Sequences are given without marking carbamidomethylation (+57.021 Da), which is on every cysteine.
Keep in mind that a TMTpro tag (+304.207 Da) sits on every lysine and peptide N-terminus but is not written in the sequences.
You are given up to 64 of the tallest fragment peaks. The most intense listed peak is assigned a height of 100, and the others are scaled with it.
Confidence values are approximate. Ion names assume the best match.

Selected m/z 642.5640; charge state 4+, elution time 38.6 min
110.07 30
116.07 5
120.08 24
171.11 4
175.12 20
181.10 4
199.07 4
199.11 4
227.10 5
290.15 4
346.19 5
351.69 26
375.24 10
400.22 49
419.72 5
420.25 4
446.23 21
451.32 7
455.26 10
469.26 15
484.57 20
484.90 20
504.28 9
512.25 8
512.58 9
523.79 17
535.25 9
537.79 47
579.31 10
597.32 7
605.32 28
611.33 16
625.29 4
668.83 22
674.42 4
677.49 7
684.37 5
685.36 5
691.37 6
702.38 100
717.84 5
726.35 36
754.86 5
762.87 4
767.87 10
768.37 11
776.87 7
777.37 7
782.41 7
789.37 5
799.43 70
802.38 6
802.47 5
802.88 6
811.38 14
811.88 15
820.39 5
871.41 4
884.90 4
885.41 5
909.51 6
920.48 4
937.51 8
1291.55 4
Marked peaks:
- 175.12: y1 +R
- 375.24: y3 +TV
- 504.28: y4 +E
- 605.32: y5 +T
- 702.38: y6 +P
- 351.69: y6++
- 799.43: y7 +P
- 400.22: y7++
- 420.25: b1 +N(deam)
- 691.37: b3 +RD
- 346.19: b3++
- 419.72: b4++ +F
- 937.51: b5 +V
- 469.26: b5++
- 537.79: b6++ +H
- 668.83: b8++ +FD
- 446.23: b8+++
- 726.35: b9++ +D
- 484.57: b9+++
- 776.87: b10++ +T
- 820.39: b11++ +S
- 884.90: b12++ +E
- 684.37: y6-H2O
- 685.36: y6-NH3
- 782.41: y7-NH3
- 920.48: b5-NH3
- 717.84: b9-NH3++
- 767.87: b10-H2O++
- 811.38: b11-H2O++
- 909.51: a5
- 171.11: internal PT-CO
- 181.10: internal PT-H2O
- 199.11: internal PT
- 227.10: internal EP
- 110.07: imm. H
- 120.08: imm. F
- 484.90: b9+++ isotope
- 768.37: b10-H2O++ isotope
- 777.37: b10++ isotope
- 811.88: b11-H2O++ isotope
- 885.41: b12++ isotope
Putative IDs:
#1 N(deam)RDFVHFDDTSEPPTETVR, almost certain
Modifications: deamidation on N1; Molecular formula: C105[13C]7H168N28[15N]2O39; Calculated monoisotopic mass: 2566.2261 Da; Error: +0.3 ppm; Explained intensity: 81%; Cleavages seen: 15 of 18; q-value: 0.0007; From protein: Alpha-2-macroglobulin (A2M, Q7SIH1); Residues: 716-734; Measured neutral mass: 2566.227 Da; Order taken from the database: R2-D3, F7-D8, T17-V18

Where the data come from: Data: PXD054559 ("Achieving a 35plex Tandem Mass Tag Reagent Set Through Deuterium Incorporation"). Organism: Homo sapiens. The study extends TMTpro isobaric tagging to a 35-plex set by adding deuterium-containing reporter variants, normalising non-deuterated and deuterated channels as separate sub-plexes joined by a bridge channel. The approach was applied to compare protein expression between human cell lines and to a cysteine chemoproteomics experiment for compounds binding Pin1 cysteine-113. The digest was prepared with trypsin. Fragmented using HCD.